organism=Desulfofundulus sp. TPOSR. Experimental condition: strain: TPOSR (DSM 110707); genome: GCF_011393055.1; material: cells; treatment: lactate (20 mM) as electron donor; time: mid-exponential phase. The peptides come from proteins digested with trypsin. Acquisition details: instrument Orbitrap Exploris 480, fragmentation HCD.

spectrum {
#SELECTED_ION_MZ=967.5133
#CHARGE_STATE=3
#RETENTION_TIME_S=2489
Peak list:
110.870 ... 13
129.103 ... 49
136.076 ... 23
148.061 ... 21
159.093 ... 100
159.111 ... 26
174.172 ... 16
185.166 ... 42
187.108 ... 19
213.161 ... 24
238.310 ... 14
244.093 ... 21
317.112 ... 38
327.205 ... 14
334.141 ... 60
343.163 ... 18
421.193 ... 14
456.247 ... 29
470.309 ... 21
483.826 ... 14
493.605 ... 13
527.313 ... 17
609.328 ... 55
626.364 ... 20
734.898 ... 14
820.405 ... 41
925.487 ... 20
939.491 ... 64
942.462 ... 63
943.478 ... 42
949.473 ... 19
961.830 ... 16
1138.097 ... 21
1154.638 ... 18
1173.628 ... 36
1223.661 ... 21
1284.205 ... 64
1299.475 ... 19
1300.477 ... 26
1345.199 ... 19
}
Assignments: y1+ +E at 148.061, y2+ +W at 334.141, y8+ at 942.462, y20++ at 1138.097, y21++ +A at 1173.628, b2+ +IV at 213.161, b3+ +N at 327.205, b4+ +E at 456.247, b12++ at 626.364, b24++ at 1284.205, b6-NH3+ at 609.328, b22-NH3++ at 1154.638, a2+ at 185.166, precursor-NH3+++ at 961.830, internal NE at 244.093, internal VNE at 343.163, Imm-Y at 136.076, Imm-W at 159.093
Interpretation: IVNEVAGVN(deam)RVVYDITSKPPATIEWE
Estimated confidence: fair, 75%
Precursor neutral mass: 2899.518 Da